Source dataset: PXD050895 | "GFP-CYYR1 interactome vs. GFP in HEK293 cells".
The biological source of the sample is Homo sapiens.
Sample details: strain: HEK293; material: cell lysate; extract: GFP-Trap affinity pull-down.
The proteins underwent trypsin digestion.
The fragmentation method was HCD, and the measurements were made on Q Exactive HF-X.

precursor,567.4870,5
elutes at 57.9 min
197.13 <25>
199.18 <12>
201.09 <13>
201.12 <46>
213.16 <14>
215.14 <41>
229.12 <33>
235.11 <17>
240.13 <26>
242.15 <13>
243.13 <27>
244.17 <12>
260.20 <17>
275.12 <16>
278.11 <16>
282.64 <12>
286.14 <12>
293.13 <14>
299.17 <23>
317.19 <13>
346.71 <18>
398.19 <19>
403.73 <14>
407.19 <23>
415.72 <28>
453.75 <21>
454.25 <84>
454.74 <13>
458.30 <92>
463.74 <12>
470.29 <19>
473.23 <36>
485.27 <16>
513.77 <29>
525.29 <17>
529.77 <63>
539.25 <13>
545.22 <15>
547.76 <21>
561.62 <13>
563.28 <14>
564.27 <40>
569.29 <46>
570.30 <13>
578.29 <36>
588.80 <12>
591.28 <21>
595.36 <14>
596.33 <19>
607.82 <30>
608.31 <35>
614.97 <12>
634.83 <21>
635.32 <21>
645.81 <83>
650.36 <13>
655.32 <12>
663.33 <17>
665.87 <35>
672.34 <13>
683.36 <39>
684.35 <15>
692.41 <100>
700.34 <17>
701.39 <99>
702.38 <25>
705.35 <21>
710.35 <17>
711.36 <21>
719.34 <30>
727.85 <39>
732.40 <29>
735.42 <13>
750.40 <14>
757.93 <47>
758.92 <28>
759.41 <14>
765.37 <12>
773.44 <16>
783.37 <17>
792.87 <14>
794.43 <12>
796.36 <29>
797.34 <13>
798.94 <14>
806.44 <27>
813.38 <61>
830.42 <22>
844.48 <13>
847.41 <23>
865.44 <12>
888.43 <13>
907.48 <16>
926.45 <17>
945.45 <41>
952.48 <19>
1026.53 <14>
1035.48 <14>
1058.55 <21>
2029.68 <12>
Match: VEKIDDFKAEDFQIEGYNPHPTIK, 99%
Theoretical neutral mass: 2832.3970 Da; Bonds covered: 14 of 23; Protein: Thymidylate synthase (TYMS, P04818); Precursor neutral mass: 2832.399 Da; Stretches of unproven order: V1-E2, K3-I4, K8-D11, G16-Y17, P21-T22, I23-K24
Marked peaks: 201.12 a2; 229.12 b2; 260.20 y2; 346.71 y6^2; 403.73 y7^2; 458.30 y4; 470.29 b4; 513.77 y9^2; 569.29 y10-H2O^2; 578.29 y10^2; 595.36 y5; 634.83 y11^2; 645.81 b11^2; 692.41 y6; 700.34 b6; 710.35 b12-H2O^2; 719.34 b12^2; 783.37 b13^2; 806.44 y7; 847.41 b7; 952.48 y8-NH3; 1026.53 y9